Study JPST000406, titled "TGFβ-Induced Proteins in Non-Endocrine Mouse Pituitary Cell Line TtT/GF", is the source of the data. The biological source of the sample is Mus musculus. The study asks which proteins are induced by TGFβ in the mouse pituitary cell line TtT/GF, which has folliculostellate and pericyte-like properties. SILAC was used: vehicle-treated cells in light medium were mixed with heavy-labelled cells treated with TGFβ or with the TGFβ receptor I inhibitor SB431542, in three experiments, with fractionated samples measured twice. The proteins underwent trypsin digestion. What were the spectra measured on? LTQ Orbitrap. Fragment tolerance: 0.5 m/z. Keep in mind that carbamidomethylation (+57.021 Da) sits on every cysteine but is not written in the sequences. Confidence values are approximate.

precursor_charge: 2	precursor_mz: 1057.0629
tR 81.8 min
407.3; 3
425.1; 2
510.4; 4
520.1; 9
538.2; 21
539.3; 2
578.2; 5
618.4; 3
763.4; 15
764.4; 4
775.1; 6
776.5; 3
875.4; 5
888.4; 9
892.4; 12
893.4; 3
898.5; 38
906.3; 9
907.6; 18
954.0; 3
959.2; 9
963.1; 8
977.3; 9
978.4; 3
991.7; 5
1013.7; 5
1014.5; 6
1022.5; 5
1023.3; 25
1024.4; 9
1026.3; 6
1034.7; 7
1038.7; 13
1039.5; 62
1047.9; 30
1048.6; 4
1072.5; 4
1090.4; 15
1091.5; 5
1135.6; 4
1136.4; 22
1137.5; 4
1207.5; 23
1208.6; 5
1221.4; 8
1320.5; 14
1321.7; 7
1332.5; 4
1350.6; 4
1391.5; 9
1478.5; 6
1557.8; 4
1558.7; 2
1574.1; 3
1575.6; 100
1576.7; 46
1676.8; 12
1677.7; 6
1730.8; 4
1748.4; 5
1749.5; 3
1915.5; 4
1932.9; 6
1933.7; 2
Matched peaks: 775.1 [b(7)-18], 892.4 [b(17)-18^2], 977.3 [y(9)], 978.4 [y(9) 13C], 1023.3 [b(9)], 1024.4 [b(9) 13C], 1047.9 [parent-18^2], 1072.5 [y(10)-18], 1090.4 [y(10)], 1091.5 [y(10) 13C], 1136.4 [b(10)], 1137.5 [b(10) 13C], 1320.5 [y(12)], 1676.8 [y(15)], 1677.7 [y(15) 13C], 1730.8 [y(16)-17]
Proposed peptide: EVHANIEETIKPLGGNVHR
Certainty: 0.90
Mods: none
Molecular formula: C91H149N29O29
Theoretical neutral mass: 2112.1076 Da
Precursor mass error: +1.7 ppm
Matched intensity: 25%
Protein: Versican core protein (Vcan, Q62059)
Position in protein: 2841-2859
Taxon: Mus musculus
Order not shown by the fragments: E1-A4, N5-E7, E8-T9, K11-R19